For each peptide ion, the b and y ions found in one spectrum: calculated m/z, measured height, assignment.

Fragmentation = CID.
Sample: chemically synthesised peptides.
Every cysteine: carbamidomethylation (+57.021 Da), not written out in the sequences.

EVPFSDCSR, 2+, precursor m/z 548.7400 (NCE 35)
175.1190 1 y1
229.1183 2 b2
262.1510 1 y2
326.1711 1 b3
386.1581 1 y6^2
422.1816 1 y3
434.6845 100 y7^2
473.2395 1 b4
484.2187 1 y8^2
537.2086 2 y4
560.2715 1 b5
624.2406 4 y5
675.2985 1 b6
771.3090 1 y6
835.3291 1 b7
868.3618 12 y7
922.3611 1 b8
967.4302 1 y8

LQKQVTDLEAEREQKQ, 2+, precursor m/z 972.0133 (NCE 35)
275.1714 1 y2
370.2449 2 b3
403.2299 1 y3
498.3035 9 b4
509.2516 1 y8^2
528.2902 1 b9^2
532.2725 1 y4
597.3719 7 b5
623.3071 1 y10^2
628.3301 1 b11^2
688.3737 17 y5
698.4196 3 b6
706.3806 1 b12^2
723.3652 1 y12^2
770.9019 2 b13^2
787.3945 4 y13^2
813.4465 22 b7
817.4163 8 y6
834.9312 9 b14^2
851.4420 38 y14^2
888.4534 27 y7
898.9787 100 b15^2
915.4713 2 y15^2
926.5306 5 b8
1017.4960 17 y8
1055.5731 9 b9
1126.6102 3 b10
1130.5801 57 y9
1245.6069 16 y10
1255.6528 9 b11
1346.6547 37 y11
1411.7540 7 b12
1445.7230 19 y12
1540.7965 10 b13
1573.7816 11 y13
1668.8551 8 b14
1701.8766 4 y14
1796.9501 1 b15

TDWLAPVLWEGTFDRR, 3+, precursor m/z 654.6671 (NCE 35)
217.0819 5 b2
297.1613 2 y4^2
331.2201 2 y2
376.1959 3 y6^2
403.1612 12 b3
446.2470 1 y3
516.2453 12 b4
533.7569 4 y8^2
587.2824 12 b5
590.2989 12 y9^2
593.3154 13 y4
639.8331 27 y10^2
684.3351 3 b6
688.3595 45 y11^2
723.8781 82 y12^2
751.3846 6 y6
780.4201 62 y13^2
783.4036 3 b7
873.4597 100 y14^2
880.4272 5 y7
894.4412 4 b15^2
896.4876 3 b8
930.9732 3 y15^2
1066.5065 3 y8
1082.5669 1 b9
1179.5906 2 y9
1446.7488 1 y12
1631.7740 1 b14

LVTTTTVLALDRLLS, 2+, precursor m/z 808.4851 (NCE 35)
314.2074 2 b3
332.2180 1 y3
394.2372 1 y7^2
415.2551 1 b4
488.3191 3 y4
500.3135 1 y9^2
516.3028 1 b5
550.8373 1 y10^2
601.3611 1 y11^2
603.3461 10 y5
617.3505 2 b6
642.8797 70 b12^2
699.4218 96 b13^2
702.4089 1 y13^2
716.4189 12 b7
716.4301 12 y6
755.9638 100 b14^2
787.4672 10 y7
829.5029 2 b8
900.5400 17 b9
900.5513 17 y8
999.6197 3 y9
1013.6241 4 b10
1100.6674 3 y10
1128.6511 3 b11
1201.7151 2 y11
1284.7522 21 b12
1302.7627 1 y12
1397.8362 33 b13
1403.8104 1 y13
1510.9203 1 b14

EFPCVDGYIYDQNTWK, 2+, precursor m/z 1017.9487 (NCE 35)
333.1921 1 y2
374.1711 1 b3
434.2398 1 y3
534.2017 1 b4
534.2615 1 y8^2
548.2827 2 y4
615.7931 1 y9^2
633.2701 1 b5
676.3413 3 y5
701.8173 1 y11^2
748.2971 1 b6
751.3515 1 y12^2
791.3682 9 y6
805.3185 2 b7
831.3669 1 y13^2
879.8932 100 y14^2
953.4274 2 y15^2
954.4316 19 y7
968.3818 4 b8
1067.5156 14 y8
1081.4659 4 b9
1230.5790 3 y9
1244.5293 2 b10
1287.6005 10 y10
1359.5562 1 b11
1402.6273 12 y11
1487.6147 1 b12
1501.6958 3 y12
1601.6577 1 b13
1661.7264 1 y13
1702.7053 1 b14
1758.7792 1 y14
1888.7847 1 b15

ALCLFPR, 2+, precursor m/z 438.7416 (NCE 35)
175.1190 1 y1
185.1284 12 b2
272.1717 18 y2
345.1591 33 b3
346.6811 100 y5^2
403.2231 5 y6^2
419.2401 35 y3
458.2432 11 b4
532.3242 45 y4
605.3116 12 b5
692.3549 55 y5
702.3643 2 b6
805.4389 1 y6

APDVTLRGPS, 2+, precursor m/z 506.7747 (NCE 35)
169.0972 5 b2
203.1026 3 y2
260.1241 7 y3
265.1583 1 y5^2
284.1241 20 b3
315.6821 2 y6^2
365.2163 1 y7^2
377.2163 1 b7^2
383.1925 23 b4
405.7271 2 b8^2
416.2252 17 y4
422.7298 1 y8^2
454.2534 9 b9^2
471.2562 100 y9^2
484.2402 10 b5
529.3093 27 y5
597.3243 4 b6
630.3569 81 y6
729.4254 19 y7
753.4254 18 b7
810.4468 6 b8
844.4523 30 y8
907.4996 1 b9
941.5051 1 y9

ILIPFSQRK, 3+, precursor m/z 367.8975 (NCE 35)
147.1128 1 y1
152.1106 1 y2^2
216.1399 1 y3^2
227.1754 14 b2
259.6559 1 y4^2
303.2139 1 y2
333.1901 1 y5^2
340.2595 1 b3
381.7165 22 y6^2
431.2725 1 y3
437.3122 1 b4
438.2585 100 y7^2
478.2898 1 b8^2
494.8005 41 y8^2
518.3045 1 y4
584.3807 1 b5
665.3729 1 y5
671.4127 1 b6
762.4257 1 y6
875.5098 1 y7

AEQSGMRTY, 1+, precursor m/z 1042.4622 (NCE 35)
329.1456 1 b3
416.1776 1 b4
439.2299 3 y3
473.1991 2 b5
570.2704 2 y4
604.2396 5 b6
627.2919 8 y5
714.3239 9 y6
760.3406 35 b7
842.3825 100 y7
861.3883 14 b8
971.4251 2 y8

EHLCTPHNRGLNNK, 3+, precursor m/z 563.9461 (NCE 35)
188.1030 1 y3^2
190.6001 1 b3^2
244.6450 1 y4^2
261.1557 2 y2
267.1088 9 b2
270.6154 1 b4^2
273.1557 1 y5^2
321.1392 1 b5^2
351.2063 1 y6^2
375.1987 2 y3
380.1928 10 b3
408.2278 5 y7^2
438.1951 1 b7^2
476.7572 6 y8^2
488.2827 2 y4
495.2165 2 b8^2
525.2836 40 y9^2
540.2235 11 b4
545.3042 10 y5
573.2671 1 b9^2
575.8074 31 y10^2
601.7778 3 b10^2
641.2712 2 b5
655.8228 79 y11^2
712.3648 100 y12^2
715.3413 5 b12^2
738.3239 1 b6
772.3628 12 b13^2
780.8942 3 y13^2
815.4482 2 y7
875.3829 1 b7
952.5071 2 y8
989.4258 1 b8
1049.5599 1 y9
1150.6075 1 y10
1202.5483 1 b10

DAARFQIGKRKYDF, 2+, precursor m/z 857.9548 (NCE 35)
258.1085 1 b3
281.1132 1 y2
414.2096 1 b4
430.2247 1 b8^2
444.1765 1 y3
457.2481 1 y7^2
494.2722 1 b9^2
561.2780 1 b5
572.2715 4 y4
572.3227 4 b10^2
636.3702 2 b11^2
651.3537 1 y10^2
689.3365 2 b6
717.9019 34 b12^2
728.3726 2 y5
729.4042 1 y11^2
764.9228 1 y12^2
775.4153 100 b13^2
800.4413 44 y13^2
802.4206 2 b7
859.4421 1 b8
913.4890 1 y7
987.5370 2 b9
1026.5731 1 y8
1143.6382 1 b10
1154.6317 1 y9
1271.7332 1 b11
1301.7001 2 y10
1434.7964 1 b12
1457.8011 1 y11

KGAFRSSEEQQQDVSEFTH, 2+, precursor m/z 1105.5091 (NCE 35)
404.1928 12 y3
404.2292 12 b4
533.2354 6 y4
560.3303 11 b5
609.7729 1 y10^2
620.2675 32 y5
624.8020 1 b11^2
647.3624 1 b6
674.2942 1 y11^2
688.8313 3 b12^2
719.3359 49 y6
734.3944 3 b7
738.8155 1 y12^2
746.3448 9 b13^2
795.8790 7 b14^2
834.3629 15 y7
839.3950 2 b15^2
863.4370 29 b8
903.8981 24 y15^2
903.9163 24 b16^2
962.4214 7 y8
977.4323 49 y16^2
977.4505 49 b17^2
992.4796 52 b9
1012.9509 19 y17^2
1027.9744 100 b18^2
1041.4615 95 y18^2
1090.4800 7 y9

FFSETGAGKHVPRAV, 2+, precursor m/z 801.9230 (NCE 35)
295.1441 3 b2
345.2245 9 y3
382.1761 5 b3
403.7534 2 y7^2
432.2641 1 y8^2
442.2773 100 y4
496.2934 8 y10^2
511.2187 3 b4
541.3456 38 y5
546.8173 19 y11^2
581.2880 4 b11^2
611.3386 9 y12^2
612.2664 4 b5
654.8546 33 y13^2
669.2878 7 b6
678.4045 68 y6
707.8649 28 b13^2
728.3888 19 y14^2
740.3250 17 b7
743.3835 34 b14^2
863.5210 31 y8
925.4414 10 b9
934.5581 5 y9
991.5796 28 y10
1062.5004 1 b10
1092.6272 16 y11
1161.5687 70 b11
1221.6698 3 y12
1308.7019 1 y13